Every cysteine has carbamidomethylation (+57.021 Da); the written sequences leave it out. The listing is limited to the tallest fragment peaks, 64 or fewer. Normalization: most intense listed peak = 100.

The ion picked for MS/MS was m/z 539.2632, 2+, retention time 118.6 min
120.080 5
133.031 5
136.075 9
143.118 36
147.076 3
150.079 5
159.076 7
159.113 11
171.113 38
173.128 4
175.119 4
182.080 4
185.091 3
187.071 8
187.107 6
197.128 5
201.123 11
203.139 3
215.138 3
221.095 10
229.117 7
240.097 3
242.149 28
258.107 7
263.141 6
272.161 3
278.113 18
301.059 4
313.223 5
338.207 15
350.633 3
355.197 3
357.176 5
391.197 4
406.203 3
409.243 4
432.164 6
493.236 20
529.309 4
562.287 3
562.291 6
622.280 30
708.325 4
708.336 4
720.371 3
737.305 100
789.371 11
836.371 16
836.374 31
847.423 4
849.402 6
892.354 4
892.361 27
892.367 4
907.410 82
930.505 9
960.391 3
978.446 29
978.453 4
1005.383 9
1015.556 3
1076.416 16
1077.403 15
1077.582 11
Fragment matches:
- a2+, 143.118
- b2+, 171.113
- y1+, 175.119
- b3+, 242.149
- internal AAVD, 357.176
- y4+, 406.203
- y5+, 493.236
- y6+, 622.280
- y7+, 737.305
- y8+, 836.374
- y9+, 907.410
- y10+, 978.446
Proposed sequence: VAAVDESSSGR [99%]
Precursor mass error: +1.9 ppm | Explained intensity: 53% | Backbone bonds with an ion: 8 of 10 | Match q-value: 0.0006 | Measured neutral mass: 1076.512 Da | Order taken from the database: S8-G10

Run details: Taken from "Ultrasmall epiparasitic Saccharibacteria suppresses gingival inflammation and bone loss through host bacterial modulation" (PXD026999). Sampled organism(s): Schaalia odontolytica. The study asks how association with the ultrasmall epibiont Saccharibacteria (TM7) changes its host bacterium Schaalia odontolytica XH001 and its ability to induce periodontal inflammation. Cell wall proteomes of XH001 cultures with and without the TM7 epibiont (5 biological replicates each) were compared by nanoLC-MS/MS. The sample: material: cell wall; medium: brain heart infusion (BHI) broth; time: 24 h growth; extract: mutanolysin-released cell wall proteins. The proteins were cleaved with trypsin. MS used: Orbitrap Fusion.